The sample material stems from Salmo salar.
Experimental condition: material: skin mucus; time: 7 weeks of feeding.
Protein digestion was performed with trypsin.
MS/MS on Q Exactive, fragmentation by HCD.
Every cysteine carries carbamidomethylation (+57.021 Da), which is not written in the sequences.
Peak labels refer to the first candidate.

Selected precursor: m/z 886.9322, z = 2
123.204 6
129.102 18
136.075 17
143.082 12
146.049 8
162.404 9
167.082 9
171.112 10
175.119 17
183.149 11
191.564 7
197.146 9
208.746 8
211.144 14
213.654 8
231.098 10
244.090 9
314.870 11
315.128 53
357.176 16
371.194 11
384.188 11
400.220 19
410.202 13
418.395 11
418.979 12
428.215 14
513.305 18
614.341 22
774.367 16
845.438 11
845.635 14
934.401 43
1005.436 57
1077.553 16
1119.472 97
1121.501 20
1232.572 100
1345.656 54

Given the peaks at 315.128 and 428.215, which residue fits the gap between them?
Delta = 113.087; match: leucine or isoleucine (L/I) (residue mass 113.084).

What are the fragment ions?
143.08 → b2
171.11 → int(GI)
175.12 → y1
244.09 → int(ADG)
315.13 → b4
357.18 → int(ADGI)
400.22 → a5
410.20 → b5-18
428.22 → b5
614.34 → y5
774.37 → y6
934.40 → y7
1005.44 → y8
1119.47 → y9
1232.57 → y10
1345.66 → y11

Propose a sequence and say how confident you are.
AADGILLNACCPGWVR (near certain)